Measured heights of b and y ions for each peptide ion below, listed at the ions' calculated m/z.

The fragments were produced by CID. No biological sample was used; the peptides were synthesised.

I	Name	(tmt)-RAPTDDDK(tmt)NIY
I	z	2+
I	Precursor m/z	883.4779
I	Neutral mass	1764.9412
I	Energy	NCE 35
386.2713|0.10 [b1]
441.2502|0.01 [y5++]
457.3084|0.06 [b2]
500.7485|0.01 [b7++]
556.2771|0.03 [y7++]
606.8009|0.01 [y8++]
655.4089|0.04 [b4]
679.3774|0.11 [b8++]
736.3989|0.34 [b9++]
766.4661|0.84 [y4]
770.4358|1.00 [b5]
792.9409|0.46 [b10++]
885.4628|0.03 [b6]
996.5200|0.70 [y6]
1000.4897|0.59 [b7]
1111.5469|0.03 [y7]
1309.6473|0.07 [y9]
1357.7476|0.02 [b8]
1380.6844|0.11 [y10]

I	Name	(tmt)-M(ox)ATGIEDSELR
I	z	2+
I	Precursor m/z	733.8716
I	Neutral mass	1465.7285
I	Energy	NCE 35
288.2030|0.50 [y2]
377.2056|0.08 [b1]
417.2456|0.01 [y3]
448.2427|0.05 [b2]
504.2776|1.00 [y4]
549.2904|0.06 [b3]
606.3119|0.02 [b4]
619.3046|0.19 [y5]
719.3959|0.10 [b5]
748.3472|0.05 [y6]
848.4385|0.13 [b6]
861.4312|0.02 [y7]
918.4527|0.12 [y8]
963.4655|0.62 [b7]
1019.5004|0.08 [y9]
1050.4974|0.02 [b8]
1090.5375|0.13 [y10]
1179.5400|0.33 [b9]
1292.6241|0.06 [b10]

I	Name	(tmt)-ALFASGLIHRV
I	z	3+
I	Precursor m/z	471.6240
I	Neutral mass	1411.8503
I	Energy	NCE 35
206.1268|0.09 [y3++]
262.6688|0.22 [y4++]
274.1874|0.13 [y2]
301.2073|0.03 [b1]
319.2108|0.12 [y5++]
347.7216|0.25 [y6++]
391.2376|0.29 [y7++]
411.2463|1.00 [y3]
414.2914|0.59 [b2]
426.7561|0.13 [y8++]
524.3303|0.87 [y4]
556.8324|0.03 [y10++]
561.3598|0.32 [b3]
570.3423|0.14 [b9++]
632.3969|0.38 [b4]
637.4144|0.14 [y5]
648.3929|0.04 [b10++]
694.4359|0.19 [y6]
719.4290|0.13 [b5]
776.4504|0.60 [b6]
781.4679|0.11 [y7]
852.5050|0.02 [y8]
889.5345|0.29 [b7]
1002.6185|0.05 [b8]

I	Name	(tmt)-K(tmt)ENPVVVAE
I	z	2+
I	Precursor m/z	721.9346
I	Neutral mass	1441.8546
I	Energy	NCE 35
417.2344|0.02 [y4]
464.2868|0.05 [b4++]
513.8210|0.31 [b5++]
563.3552|1.00 [b6++]
587.4281|0.02 [b1]
613.3555|0.95 [y6]
648.4080|0.37 [b8++]
830.5136|0.04 [b3]
1026.6348|0.04 [b5]
1125.7032|0.04 [b6]

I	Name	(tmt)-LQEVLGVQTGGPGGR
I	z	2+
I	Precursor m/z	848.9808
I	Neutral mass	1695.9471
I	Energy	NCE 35
301.1562|0.02 [y7++]
343.2543|0.29 [b1]
386.2146|0.05 [y4]
443.2361|0.13 [y5]
471.3128|0.30 [b2]
499.7725|0.05 [y11++]
500.2576|0.21 [y6]
600.3555|0.89 [b3]
601.3052|0.32 [y7]
613.8280|0.02 [y13++]
677.8573|0.03 [y14++]
699.4238|1.00 [b4]
729.3638|0.44 [y8]
812.5079|0.87 [b5]
828.4323|0.46 [y9]
869.5294|0.41 [b6]
885.4537|0.92 [y10]
968.5978|0.49 [b7]
998.5378|0.78 [y11]
1096.6564|0.32 [b8]
1097.6062|0.67 [y12]
1197.7041|0.16 [b9]
1226.6488|0.33 [y13]
1254.7255|0.11 [b10]
1311.7469|0.14 [b11]
1354.7074|0.43 [y14]
1408.7998|0.05 [b12]
1465.8212|0.02 [b13]
1522.8427|0.13 [b14]

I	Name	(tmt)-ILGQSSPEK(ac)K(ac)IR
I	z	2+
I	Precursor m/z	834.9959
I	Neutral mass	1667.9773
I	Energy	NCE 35
288.2030|0.02 [y2]
343.2543|0.65 [b1]
427.7584|0.01 [y6++]
456.3383|0.48 [b2]
458.3085|0.10 [y3]
471.2744|0.02 [y7++]
513.3598|0.24 [b3]
514.7904|0.07 [y8++]
606.3453|0.02 [b9++]
607.3304|0.01 [y10++]
628.4141|0.49 [y4]
641.4184|0.40 [b4]
663.8724|0.03 [y11++]
691.3981|0.07 [b10++]
728.4504|0.29 [b5]
747.9401|0.02 [b11++]
757.4567|0.11 [y5]
815.4824|0.48 [b6]
854.5094|0.49 [y6]
912.5352|0.04 [b7]
941.5414|0.39 [y7]
1028.5735|0.49 [y8]
1041.5778|0.32 [b8]
1156.6321|0.18 [y9]
1211.6833|0.13 [b9]
1213.6536|1.00 [y10]
1326.7375|0.99 [y11]
1381.7888|0.11 [b10]
1494.8729|0.18 [b11]

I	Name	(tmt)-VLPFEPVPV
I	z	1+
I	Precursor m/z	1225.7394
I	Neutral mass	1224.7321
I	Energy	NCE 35
411.2602|0.03 [y4]
442.3227|0.20 [b2]
539.3754|0.01 [b3]
686.4438|0.12 [b4]
784.4240|0.19 [y7]
815.4865|0.83 [b5]
897.5081|0.20 [y8]
912.5392|0.10 [b6]
1011.6076|1.00 [b7]
1108.6604|0.02 [b8]

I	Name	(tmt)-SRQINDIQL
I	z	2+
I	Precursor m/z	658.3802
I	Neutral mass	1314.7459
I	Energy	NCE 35
260.1605|0.01 [y2]
414.7481|0.04 [b5++]
472.2616|1.00 [b6++]
528.8036|0.11 [b7++]
592.8329|0.56 [b8++]
601.3619|0.18 [b3]
602.3144|0.10 [y5]
714.4460|0.02 [b4]
828.4889|0.01 [b5]
943.5159|0.07 [b6]
1056.6000|0.08 [b7]

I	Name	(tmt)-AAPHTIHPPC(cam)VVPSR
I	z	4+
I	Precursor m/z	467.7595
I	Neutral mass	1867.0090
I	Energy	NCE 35
175.1190|0.03 [y1]
180.1055|0.01 [y3++]
262.1510|0.01 [y2]
301.2073|0.02 [b1]
303.6817|0.10 [b4++]
352.2047|0.03 [b8+++]
354.2055|0.08 [b5++]
359.2037|0.34 [y3]
372.2444|0.11 [b2]
387.8781|0.20 [y10+++]
407.7156|0.12 [y7++]
410.7476|0.04 [b6++]
421.5606|0.01 [y11+++]
437.8992|0.21 [b10+++]
456.2420|1.00 [y8++]
458.2722|0.17 [y4]
469.2972|0.01 [b3]
470.9220|0.04 [b11+++]
479.2770|0.24 [b7++]
499.5979|0.02 [y13+++]
503.9448|0.06 [b12+++]
523.2769|0.03 [y14+++]
524.7715|0.05 [y9++]
527.8034|0.02 [b8++]
557.3406|0.08 [y5]
565.3064|0.03 [b14+++]
576.3298|0.01 [b9++]
581.3135|0.04 [y10++]
606.3561|0.02 [b4]
631.8373|0.29 [y11++]
656.3451|0.08 [b10++]
700.3668|0.03 [y12++]
705.8793|0.17 [b11++]
707.4038|0.06 [b5]
717.3712|0.03 [y6]
755.4135|0.03 [b12++]
803.9399|0.02 [b13++]
814.4240|0.03 [y7]
820.4879|0.07 [b6]
911.4767|0.04 [y8]

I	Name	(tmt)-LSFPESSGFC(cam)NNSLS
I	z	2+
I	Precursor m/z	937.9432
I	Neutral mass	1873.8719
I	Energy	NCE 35
306.1660|0.02 [y3]
343.2543|0.12 [b1]
420.2089|0.01 [y4]
430.2863|0.20 [b2]
534.2518|0.02 [y5]
577.3547|1.00 [b3]
674.4075|0.03 [b4]
694.2825|0.16 [y6]
803.4501|0.59 [b5]
841.3509|0.12 [y7]
890.4821|0.21 [b6]
898.3723|0.22 [y8]
977.5141|0.34 [b7]
985.4044|0.13 [y9]
1034.5356|0.14 [b8]
1072.4364|0.28 [y10]
1181.6040|0.30 [b9]
1298.5317|0.33 [y12]
1341.6346|0.09 [b10]
1445.6002|0.05 [y13]
1455.6776|0.07 [b11]
1532.6322|0.05 [y14]
1569.7205|0.05 [b12]